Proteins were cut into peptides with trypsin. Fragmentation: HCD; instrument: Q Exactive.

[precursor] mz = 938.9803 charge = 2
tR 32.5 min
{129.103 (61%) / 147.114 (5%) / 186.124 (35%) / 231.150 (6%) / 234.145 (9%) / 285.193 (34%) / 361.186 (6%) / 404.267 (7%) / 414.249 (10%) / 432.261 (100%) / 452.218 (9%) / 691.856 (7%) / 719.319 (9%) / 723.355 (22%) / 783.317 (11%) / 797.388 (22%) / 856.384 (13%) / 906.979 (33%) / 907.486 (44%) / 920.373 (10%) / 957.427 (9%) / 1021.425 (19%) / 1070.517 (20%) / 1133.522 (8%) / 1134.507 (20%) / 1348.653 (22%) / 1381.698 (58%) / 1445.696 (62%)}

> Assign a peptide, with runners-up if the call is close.
VGKFPTLLTHSEDM[Oxidation]ASK
How sure: 99%

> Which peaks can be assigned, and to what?
129.103 [a2], 147.114 [y1], 186.124 [internal GK], 234.145 [y2], 285.193 [b3], 404.267 [a4], 414.249 [b4-H2O], 432.261 [b4], 452.218 [y4], 719.319 [y7-CH4SO], 723.355 [y13(2+)], 783.317 [y7], 856.384 [y8-CH4SO], 906.979 [precursor-CH4SO(2+)], 907.486 [precursor-CH4SO(2+) M+1], 920.373 [y8], 957.427 [y9-CH4SO], 1021.425 [y9], 1070.517 [y10-CH4SO], 1134.507 [y10], 1348.653 [y12], 1381.698 [y13-CH4SO], 1445.696 [y13]